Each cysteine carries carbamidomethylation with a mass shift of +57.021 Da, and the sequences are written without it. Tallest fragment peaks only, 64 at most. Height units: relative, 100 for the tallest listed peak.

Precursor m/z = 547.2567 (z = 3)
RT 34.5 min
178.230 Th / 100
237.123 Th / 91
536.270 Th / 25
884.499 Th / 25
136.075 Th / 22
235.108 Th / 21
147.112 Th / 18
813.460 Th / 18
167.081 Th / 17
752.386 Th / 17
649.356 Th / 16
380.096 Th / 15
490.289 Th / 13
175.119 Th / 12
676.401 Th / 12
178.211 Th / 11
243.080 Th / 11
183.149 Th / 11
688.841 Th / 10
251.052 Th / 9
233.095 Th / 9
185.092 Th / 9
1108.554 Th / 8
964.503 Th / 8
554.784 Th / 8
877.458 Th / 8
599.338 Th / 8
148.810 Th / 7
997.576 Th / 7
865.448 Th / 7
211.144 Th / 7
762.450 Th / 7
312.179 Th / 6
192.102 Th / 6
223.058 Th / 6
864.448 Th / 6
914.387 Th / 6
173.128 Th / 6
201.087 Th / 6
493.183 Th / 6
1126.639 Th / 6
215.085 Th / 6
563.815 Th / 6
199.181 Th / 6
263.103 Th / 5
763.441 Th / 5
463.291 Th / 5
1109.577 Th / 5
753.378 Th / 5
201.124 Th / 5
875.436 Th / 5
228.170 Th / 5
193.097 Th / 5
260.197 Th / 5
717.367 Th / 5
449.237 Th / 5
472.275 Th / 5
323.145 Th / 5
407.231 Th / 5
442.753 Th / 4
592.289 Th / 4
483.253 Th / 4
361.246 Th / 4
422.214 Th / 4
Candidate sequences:
* EMDGVGSSDLISHHR (very strong, 99%)
PTMs: none
Chemical formula: C66H106N22O25S
Error: +3.8 ppm
Bond coverage: 9 of 14
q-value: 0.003
Protein: Zinc-finger homeodomain protein 5 (ZHD5, Q9FRL5)
Organism: Arabidopsis thaliana
Measured neutral mass: 1638.748 Da
Order not shown by the fragments: E1-V5, G6-S7
Assigned peaks:
  175.12 y1
  312.18 y2
  449.24 y3
  536.27 y4
  649.36 y5
  762.45 y6
  877.46 y7
  964.50 y8
  1108.55 y10
  554.78 y10++
  243.08 b2-H2O
  233.10 a2

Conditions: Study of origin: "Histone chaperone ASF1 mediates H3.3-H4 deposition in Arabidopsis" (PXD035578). Sample from Arabidopsis thaliana. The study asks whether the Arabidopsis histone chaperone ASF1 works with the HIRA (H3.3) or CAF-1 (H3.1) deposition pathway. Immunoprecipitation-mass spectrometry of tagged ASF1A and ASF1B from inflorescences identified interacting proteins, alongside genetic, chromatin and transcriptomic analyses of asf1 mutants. Digestion protease: trypsin. Fragmented by HCD.